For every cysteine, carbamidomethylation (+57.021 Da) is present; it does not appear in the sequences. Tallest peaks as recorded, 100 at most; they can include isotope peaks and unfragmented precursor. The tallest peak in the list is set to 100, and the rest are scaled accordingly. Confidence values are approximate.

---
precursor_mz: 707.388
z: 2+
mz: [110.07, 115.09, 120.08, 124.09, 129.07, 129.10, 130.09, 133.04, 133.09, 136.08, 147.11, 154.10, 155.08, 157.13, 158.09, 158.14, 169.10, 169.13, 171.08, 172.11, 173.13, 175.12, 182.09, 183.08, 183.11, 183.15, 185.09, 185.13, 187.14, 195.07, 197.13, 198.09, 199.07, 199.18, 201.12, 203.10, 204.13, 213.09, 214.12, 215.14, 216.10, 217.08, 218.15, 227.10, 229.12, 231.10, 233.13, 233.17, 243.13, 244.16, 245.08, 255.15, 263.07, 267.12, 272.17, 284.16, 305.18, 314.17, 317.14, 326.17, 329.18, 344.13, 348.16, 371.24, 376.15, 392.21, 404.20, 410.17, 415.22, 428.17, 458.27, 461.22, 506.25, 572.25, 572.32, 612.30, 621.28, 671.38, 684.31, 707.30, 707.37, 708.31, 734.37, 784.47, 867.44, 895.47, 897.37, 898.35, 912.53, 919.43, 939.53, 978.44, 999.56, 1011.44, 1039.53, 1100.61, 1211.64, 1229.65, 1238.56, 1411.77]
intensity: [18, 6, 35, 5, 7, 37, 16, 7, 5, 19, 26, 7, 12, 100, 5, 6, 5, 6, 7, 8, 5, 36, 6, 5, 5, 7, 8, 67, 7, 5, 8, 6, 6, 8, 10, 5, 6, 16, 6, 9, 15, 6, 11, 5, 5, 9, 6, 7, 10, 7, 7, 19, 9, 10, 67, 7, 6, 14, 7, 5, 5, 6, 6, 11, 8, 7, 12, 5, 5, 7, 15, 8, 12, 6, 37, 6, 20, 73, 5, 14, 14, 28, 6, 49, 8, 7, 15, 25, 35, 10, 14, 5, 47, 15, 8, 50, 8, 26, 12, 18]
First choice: ALETSQIVNSVPR
Posterior probability: 0.99
Other contenders: none in contention
Modifications: none
Molecular formula: C60H104N18O21
Cleavages seen: 11 of 12
Precursor neutral mass: 1412.761 Da
Labelled peaks: 157.13 a2, 671.38 y6, 185.13 b2, 272.17 y2, 1100.61 y10, 784.47 y7, 999.56 y9, 572.32 y5, 175.12 y1, 912.53 y8, 1229.65 y11, 255.15 y2-NH3, 213.09 internal ET-H2O, 216.10 internal SQ, 458.27 y4, 314.17 b3, 371.24 y3, 243.13 internal LE, 215.14 internal LE-CO, 231.10 internal ET, 197.13 internal VP, 1211.64 y11-H2O, 317.14 internal TSQ, 284.16 internal SVP, 198.09 internal SQ-H2O, 158.14 a2 isotope, 169.13 internal VP-CO, 214.12 internal VN, 612.30 b6-H2O, 415.22 b4, 329.18 internal SQI, 158.09 y1-NH3, 203.10 internal ET-CO

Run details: The study covers Spodoptera frugiperda and Trichoplusia ni. Conditions of this sample: strain: Sf21; material: cells; extract: tryptic peptides, high pH reversed-phase prefractionated; method: MaxQuant Andromeda peak list, HCD FTMS. The proteins were cleaved with trypsin. The peak lists were processed by MaxQuant, which moves fragments of known charge to their 1+ m/z.